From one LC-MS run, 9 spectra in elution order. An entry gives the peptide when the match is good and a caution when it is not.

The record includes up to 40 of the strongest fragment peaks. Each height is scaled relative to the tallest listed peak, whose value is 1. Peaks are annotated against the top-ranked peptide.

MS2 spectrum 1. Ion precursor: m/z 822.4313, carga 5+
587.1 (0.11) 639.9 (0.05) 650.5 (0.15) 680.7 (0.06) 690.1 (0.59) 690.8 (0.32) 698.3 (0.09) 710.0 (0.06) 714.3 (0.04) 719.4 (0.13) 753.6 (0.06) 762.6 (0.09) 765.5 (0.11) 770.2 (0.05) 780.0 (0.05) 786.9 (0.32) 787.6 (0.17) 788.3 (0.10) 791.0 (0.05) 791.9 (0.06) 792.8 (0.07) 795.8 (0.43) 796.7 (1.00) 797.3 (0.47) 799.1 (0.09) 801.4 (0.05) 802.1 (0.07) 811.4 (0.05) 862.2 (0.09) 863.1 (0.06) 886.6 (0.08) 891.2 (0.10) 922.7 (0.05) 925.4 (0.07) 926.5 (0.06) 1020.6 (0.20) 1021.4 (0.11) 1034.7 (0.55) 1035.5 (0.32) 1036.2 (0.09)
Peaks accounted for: none
Ranked matches: unidentified

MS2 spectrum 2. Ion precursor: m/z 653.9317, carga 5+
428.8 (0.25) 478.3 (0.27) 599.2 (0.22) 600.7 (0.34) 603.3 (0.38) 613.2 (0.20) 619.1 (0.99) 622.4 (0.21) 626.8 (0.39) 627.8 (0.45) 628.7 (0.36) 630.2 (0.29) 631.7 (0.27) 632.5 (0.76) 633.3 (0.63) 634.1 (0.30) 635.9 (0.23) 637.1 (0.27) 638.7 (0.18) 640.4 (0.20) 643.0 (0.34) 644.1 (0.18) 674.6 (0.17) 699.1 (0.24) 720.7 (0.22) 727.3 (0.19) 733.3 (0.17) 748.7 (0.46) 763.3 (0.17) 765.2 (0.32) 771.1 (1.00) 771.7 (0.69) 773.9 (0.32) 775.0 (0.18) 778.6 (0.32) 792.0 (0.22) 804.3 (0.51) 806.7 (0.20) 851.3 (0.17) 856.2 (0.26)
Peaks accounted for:
804.3 → y22+++
778.6 → y14++
478.3 → b8++
856.2 → b15++ or b7+
428.8 → b7++
806.7 → b14++
613.2 → b5+
727.3 → b6+
Ranked matches:
  HQAFENEVN(deam)GRAEQVDGVINLGNSLIERR 50%
  HQAFENEVNGRAEQ(deam)VDGVINLGNSLIERR 5%
  something unlisted 45%
The doubt is over which residue is modified.

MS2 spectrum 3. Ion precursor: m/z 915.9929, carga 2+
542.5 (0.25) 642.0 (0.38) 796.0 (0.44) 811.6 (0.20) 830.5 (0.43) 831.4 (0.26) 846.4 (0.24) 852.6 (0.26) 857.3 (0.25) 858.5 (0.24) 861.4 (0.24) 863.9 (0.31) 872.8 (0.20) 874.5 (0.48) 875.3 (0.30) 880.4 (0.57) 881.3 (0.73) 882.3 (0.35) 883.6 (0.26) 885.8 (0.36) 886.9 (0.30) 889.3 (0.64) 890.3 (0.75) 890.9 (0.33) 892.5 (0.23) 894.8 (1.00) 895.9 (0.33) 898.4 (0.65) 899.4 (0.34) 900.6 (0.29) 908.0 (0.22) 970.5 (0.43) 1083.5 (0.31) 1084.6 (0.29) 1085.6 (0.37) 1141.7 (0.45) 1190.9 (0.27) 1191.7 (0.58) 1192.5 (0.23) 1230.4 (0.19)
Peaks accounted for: none
Ranked matches: unidentified

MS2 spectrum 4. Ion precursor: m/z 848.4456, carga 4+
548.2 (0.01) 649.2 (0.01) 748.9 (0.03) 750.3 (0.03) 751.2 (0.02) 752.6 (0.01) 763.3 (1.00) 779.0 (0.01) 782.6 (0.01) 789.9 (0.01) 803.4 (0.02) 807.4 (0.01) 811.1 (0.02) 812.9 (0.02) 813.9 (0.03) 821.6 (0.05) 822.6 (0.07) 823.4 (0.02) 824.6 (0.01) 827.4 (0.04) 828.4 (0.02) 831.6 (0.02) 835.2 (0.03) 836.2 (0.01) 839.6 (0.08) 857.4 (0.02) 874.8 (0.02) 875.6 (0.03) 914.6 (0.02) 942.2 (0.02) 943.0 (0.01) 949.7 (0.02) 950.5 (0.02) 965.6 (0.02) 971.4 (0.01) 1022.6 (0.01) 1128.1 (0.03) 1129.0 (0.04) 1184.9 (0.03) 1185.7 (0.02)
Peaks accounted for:
839.6 → y23+++
750.3 → y7+
1128.1 → b20++
1184.9 → b21++
875.6 → y16++
Ranked matches:
  GLEILTDMSRPVQLSDRETLLNSATTSLNSK at M+1 40%
  something unlisted 60%

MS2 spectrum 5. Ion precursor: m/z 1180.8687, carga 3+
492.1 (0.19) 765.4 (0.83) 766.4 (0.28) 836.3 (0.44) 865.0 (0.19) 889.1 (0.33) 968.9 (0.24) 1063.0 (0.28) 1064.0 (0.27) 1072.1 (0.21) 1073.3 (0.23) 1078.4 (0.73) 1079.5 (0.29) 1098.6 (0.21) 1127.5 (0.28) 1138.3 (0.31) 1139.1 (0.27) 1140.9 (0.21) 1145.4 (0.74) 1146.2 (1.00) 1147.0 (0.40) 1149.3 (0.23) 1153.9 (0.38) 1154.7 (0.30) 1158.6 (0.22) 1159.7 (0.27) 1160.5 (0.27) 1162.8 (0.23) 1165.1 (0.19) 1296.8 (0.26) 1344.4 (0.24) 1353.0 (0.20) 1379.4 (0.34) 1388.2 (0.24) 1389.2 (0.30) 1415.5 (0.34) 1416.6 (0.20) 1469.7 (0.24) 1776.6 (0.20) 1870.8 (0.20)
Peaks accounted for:
765.4 → y6+
1078.4 → y9+
836.3 → y7+
1379.4 → y23++
1415.5 → b12+
889.1 → y15++
1079.5 → y9+ 13C
1063.0 → y18++
766.4 → y6+ 13C
1344.4 → b11+
1469.7 → b25++
1388.2 → b24++
968.9 → y16++
1098.6 → y19++
1416.6 → b12+ 13C
1353.0 → b23++
1776.6 → y15+
Ranked matches:
  YLSNAYAREEFASTC(cam)PDDEEIELAYEQVAR at M+1 55%
  YLSNAYAR(cit)EEFASTC(cam)PDDEEIELAYEQVAR 15%
  something unlisted 30%

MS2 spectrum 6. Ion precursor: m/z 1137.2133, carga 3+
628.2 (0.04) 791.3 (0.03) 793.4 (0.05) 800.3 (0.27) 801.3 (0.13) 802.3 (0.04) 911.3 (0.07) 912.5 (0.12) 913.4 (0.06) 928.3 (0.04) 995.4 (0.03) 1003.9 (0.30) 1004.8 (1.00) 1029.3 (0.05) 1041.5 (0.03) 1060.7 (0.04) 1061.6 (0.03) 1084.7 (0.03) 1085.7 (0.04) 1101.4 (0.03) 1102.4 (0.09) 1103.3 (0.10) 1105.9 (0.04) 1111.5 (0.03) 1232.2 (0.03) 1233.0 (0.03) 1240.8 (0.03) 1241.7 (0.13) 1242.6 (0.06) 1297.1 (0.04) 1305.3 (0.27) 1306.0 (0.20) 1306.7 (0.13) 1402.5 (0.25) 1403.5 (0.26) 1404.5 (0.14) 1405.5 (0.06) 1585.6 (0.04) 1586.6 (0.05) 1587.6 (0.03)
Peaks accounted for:
1003.9 → y19++
800.3 → y8+
1305.3 → b23++
1403.5 → b12+ 13C
1402.5 → b12+
801.3 → y8+ 13C
1241.7 → y12+
912.5 → b8+ or b16++
911.3 → y9-NH3+
1242.6 → y12+ 13C
793.4 → y15++
628.2 → y6-H2O+
1060.7 → y20++
1585.6 → y15+
928.3 → y9+
1084.7 → b19++
1041.5 → y10+
1232.2 → b22-H2O++
Ranked matches:
  LGEHAC(cam)PFTFEIPPNLPC(cam)SVTLQPGPEDTGK at M+1 90%
Formula: C151H230N38O48S2 | Intensity explained: 48%

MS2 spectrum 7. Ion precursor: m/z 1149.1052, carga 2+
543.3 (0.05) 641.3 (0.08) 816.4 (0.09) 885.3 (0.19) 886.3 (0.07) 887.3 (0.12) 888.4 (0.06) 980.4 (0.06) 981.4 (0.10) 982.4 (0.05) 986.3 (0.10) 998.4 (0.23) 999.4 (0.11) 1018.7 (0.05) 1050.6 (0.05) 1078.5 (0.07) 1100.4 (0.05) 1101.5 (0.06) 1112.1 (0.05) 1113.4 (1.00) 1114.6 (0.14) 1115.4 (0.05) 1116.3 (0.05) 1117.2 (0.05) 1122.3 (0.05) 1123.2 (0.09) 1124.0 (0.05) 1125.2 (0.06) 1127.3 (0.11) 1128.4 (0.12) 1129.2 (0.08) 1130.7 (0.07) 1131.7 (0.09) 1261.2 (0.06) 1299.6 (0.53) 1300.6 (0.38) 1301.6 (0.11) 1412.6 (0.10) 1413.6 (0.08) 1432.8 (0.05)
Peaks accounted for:
1299.6 → y13+
1300.6 → y13+ 13C
998.4 → b9+
885.3 → b8+
887.3 → y9+
999.4 → b9+ 13C
1412.6 → y14+
981.4 → b9-NH3+
816.4 → y8+
641.3 → b6+
1413.6 → y14+ 13C
886.3 → b8+ 13C
1078.5 → b10-NH3+
1101.5 → y11+
980.4 → b9-H2O+
888.4 → y9+ 13C
543.3 → y5+
982.4 → b9-NH3+ 13C
Ranked matches:
  (cam)-TALINADELPTDVASGEALLAR 30%
  something unlisted 70%

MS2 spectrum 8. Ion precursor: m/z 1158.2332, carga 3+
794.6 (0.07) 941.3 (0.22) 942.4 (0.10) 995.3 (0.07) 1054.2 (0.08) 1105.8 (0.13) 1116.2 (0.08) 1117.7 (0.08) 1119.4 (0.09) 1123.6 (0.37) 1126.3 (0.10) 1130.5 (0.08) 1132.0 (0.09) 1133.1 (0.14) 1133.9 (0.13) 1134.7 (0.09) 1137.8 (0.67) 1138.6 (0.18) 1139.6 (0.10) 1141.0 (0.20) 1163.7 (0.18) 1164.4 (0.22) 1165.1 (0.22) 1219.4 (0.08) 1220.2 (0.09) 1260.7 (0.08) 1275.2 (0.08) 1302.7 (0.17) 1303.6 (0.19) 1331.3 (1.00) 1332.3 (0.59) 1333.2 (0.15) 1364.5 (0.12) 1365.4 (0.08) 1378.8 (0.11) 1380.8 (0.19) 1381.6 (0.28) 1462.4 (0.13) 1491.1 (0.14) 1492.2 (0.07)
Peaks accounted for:
1331.3 → y25++
1381.6 → a13+
941.3 → y7+
1380.8 → y26++ or b27++
1303.6 → y11+
1491.1 → y28++
1462.4 → y27++
942.4 → y7+ 13C
Ranked matches:
  SYIEGYVPSQADVAVFEAVSGPPPADLC(cam)H(cam)ALR 20%
  SYIEGYVPSQADVAVFEAVSGPPPAD(cam)LC(cam)HALR 5%
  something unlisted 75%
The doubt is over which residue is modified.

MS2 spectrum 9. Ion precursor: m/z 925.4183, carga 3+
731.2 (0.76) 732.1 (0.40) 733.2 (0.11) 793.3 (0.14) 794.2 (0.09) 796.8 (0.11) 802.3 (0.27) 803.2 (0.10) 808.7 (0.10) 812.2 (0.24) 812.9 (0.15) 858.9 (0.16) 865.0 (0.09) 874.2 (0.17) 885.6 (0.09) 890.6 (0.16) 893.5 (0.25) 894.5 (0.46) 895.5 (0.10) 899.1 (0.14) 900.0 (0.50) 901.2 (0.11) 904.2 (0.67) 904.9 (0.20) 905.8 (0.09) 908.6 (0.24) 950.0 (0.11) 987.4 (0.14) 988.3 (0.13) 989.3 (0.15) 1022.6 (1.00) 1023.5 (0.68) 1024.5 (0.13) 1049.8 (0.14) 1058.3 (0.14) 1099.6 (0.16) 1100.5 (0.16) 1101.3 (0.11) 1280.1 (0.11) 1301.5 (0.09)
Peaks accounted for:
1022.6 → b19++
731.2 → y6+
894.5 → y17++ or b16++
732.1 → y6+ 13C
802.3 → y7+
858.9 → b15++
793.3 → b14++
1058.3 → y10+
987.4 → y9+ or b8+
803.2 → y7+ 13C
Ranked matches:
  (cam)-FGQDFSTFLEAGVEMAGQAPSQEDR 35%
  something unlisted 65%

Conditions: The digestion used trypsin. Dissociation method: CID. Fragment tolerance: 0.5 m/z.